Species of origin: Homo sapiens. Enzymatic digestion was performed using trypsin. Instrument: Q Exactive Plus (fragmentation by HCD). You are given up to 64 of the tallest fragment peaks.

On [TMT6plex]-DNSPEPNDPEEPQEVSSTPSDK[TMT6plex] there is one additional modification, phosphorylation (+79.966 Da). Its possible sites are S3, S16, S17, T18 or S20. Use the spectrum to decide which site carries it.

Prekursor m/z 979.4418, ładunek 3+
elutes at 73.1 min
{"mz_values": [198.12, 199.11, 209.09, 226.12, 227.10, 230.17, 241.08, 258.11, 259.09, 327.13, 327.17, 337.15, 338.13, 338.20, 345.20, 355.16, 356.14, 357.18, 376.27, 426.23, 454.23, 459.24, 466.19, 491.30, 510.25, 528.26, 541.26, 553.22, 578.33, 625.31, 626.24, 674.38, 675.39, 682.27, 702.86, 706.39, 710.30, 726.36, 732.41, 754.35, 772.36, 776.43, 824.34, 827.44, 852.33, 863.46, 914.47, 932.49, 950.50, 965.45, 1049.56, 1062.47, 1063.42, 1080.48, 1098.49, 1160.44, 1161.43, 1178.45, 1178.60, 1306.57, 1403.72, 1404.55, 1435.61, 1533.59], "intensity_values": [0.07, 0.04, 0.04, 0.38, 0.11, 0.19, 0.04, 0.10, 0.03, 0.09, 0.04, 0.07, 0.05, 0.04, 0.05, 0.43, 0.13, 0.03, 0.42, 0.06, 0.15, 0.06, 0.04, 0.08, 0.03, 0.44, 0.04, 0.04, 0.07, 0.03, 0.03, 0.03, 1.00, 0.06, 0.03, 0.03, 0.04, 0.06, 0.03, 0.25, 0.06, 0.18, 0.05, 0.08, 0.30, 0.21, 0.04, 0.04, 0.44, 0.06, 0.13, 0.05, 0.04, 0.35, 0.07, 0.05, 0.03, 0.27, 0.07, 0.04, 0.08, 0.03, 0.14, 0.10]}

The modification resides on S3; written in full, [TMT6plex]-DNS[Phospho]PEPNDPEEPQEVSSTPSDK[TMT6plex]. When tested against b5+ at 852.33, y7+ at 950.50 and b8+ at 1178.45, the placement at S3 holds and the placement at S16 does not. Localization to S3 is in line with b5+ at 852.33, y7+ at 950.50 and b8+ at 1178.45; localization to S17 is not. Supporting ion data: b5+ at 852.33, y7+ at 950.50 and b8+ at 1178.45. Fit: S3, not T18.

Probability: 0.99
Ions assigned: 675.39 y4+, 950.50 y7+, 528.26 b3-H3PO4+, 355.16 EPQ internal, 376.27 y1+, 226.12 PQ internal, 1080.48 b8-H3PO4+, 852.33 b5+, 1178.45 b8+, 754.35 b5-H3PO4+, 863.46 y6+, 230.17 whole tag, 776.43 y5+, 454.23 PQEV internal, 1435.61 b11-H3PO4+, 356.14 PEE internal, 1049.56 y8+, 227.10 PE internal, 1533.59 b11+, 258.11 QE internal, 327.13 PND internal, 491.30 y2+, 1403.72 y11+, 578.33 y3+, 337.15 EPQ-H2O internal, 1178.60 y9+, 198.12 PQ-CO internal, 965.45 b7-H3PO4+, 682.27 PNDPEE internal, 459.24 b2+, 338.13 PEE-H2O internal, 345.20 b1+, 824.34 a5+, 1160.44 b8-H2O+, 1306.57 b10-H3PO4+, 553.22 PEPND internal, 710.30 PEEPQE internal, 199.11 TP internal, 241.08 EE-H2O internal, 541.26 PQEVS internal, 1063.42 b7+, 338.20 y4++, 932.49 y7-H2O+, 209.09 PE-H2O internal, 1161.43 b8-NH3+, 357.18 QEV internal, 259.09 EE internal, 625.31 b4-H3PO4+, 626.24 b3+, 1404.55 b10+